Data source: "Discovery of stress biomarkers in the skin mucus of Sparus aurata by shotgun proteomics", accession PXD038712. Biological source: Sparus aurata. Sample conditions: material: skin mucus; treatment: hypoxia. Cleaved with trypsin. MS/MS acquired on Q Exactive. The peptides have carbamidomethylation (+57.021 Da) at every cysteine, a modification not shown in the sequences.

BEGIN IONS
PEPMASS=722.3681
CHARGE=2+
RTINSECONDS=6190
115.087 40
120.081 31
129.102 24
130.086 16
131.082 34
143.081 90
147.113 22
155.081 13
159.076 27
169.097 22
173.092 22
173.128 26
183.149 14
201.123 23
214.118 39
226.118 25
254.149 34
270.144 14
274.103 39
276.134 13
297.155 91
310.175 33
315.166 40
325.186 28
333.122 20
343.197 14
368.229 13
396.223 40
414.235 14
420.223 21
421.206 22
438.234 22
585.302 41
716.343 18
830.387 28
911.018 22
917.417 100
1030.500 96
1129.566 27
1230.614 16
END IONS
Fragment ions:
917.417,y7
1030.500,y8
297.155,b4-H2O
143.081,b2
585.302,y4
396.223,b5-H2O
315.166,b4
115.087,a2
214.118,b3
310.175,y2
120.081,imm(F)
830.387,y6
1129.566,y9
173.128,internal-TV-CO
129.102,y1-H2O
201.123,internal-TV
438.234,y3
421.206,y3-NH3
147.113,y1
173.092,internal-AT
420.223,y3-H2O
333.122,internal-SNM
716.343,y5
1230.614,y10
130.086,y1-NH3
343.197,internal-AATV
414.235,b5
276.134,internal-FQ
155.081,internal-AT-H2O
Ranked matches:
1. AAATVLSNMFQYK (prob. 99%)
PTMs: none; Monoisotopic mass: 1442.7228 Da; Mass error: -0.8 ppm; Share of listed intensity explained: 79%; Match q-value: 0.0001; Neutral mass: 1442.722 Da